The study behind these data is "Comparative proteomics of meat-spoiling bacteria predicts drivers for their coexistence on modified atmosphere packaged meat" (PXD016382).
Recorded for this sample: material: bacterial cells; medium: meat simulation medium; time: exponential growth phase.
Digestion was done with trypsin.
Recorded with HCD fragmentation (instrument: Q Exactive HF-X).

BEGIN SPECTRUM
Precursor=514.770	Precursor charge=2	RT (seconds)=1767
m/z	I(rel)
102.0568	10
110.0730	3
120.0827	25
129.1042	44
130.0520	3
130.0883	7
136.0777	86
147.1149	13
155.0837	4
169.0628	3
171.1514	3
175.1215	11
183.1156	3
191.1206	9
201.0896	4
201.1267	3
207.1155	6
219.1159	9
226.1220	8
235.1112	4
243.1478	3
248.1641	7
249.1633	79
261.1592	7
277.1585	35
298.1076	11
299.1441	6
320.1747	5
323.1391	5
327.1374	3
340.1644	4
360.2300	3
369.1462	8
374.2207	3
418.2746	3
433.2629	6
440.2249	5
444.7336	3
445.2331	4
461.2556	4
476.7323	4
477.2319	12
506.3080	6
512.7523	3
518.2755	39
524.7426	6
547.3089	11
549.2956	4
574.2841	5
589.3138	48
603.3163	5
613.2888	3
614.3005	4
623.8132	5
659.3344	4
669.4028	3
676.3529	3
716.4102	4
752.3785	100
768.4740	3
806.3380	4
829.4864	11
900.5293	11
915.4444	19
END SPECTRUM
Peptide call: IYYAGSAQR [0.99]
PTMs: none
Formula: C46H69N13O14
Calculated monoisotopic mass: 1027.5087 Da
Matched intensity: 57%
Measured neutral mass: 1027.525 Da
Order taken from the database: A7-Q8
Fragment matches: 136.0777 = immonium Y; 175.1215 = y1; 207.1155 = int(YA-CO); 235.1112 = int(YA); 249.1633 = a2; 277.1585 = b2; 299.1441 = int(YY-CO); 327.1374 = int(YY); 374.2207 = y3; 440.2249 = b3; 461.2556 = y4; 518.2755 = y5; 589.3138 = y6; 752.3785 = y7; 915.4444 = y8
Probable second peptide in the scan: KALINEVNK [z=2] - 147.1149 = y1; 261.1592 = y2; 360.2300 = y3; 603.3163 = y5; 669.4028 = b6; 768.4740 = b7; 829.4864 = y7; 900.5293 = y8